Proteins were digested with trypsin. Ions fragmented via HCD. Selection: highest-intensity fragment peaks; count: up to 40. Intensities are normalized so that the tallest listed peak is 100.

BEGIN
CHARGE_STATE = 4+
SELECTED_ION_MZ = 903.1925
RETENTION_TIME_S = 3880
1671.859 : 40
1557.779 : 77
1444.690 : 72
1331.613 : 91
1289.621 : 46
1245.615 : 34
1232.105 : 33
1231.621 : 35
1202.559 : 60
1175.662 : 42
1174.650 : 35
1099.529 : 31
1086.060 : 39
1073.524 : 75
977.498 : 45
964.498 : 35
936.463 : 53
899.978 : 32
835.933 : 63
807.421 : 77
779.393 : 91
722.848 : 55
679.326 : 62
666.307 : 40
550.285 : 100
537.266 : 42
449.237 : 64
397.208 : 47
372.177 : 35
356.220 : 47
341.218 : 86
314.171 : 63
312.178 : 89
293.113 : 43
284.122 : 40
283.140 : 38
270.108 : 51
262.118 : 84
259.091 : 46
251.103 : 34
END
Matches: not identified
Neutral mass: 3608.741 Da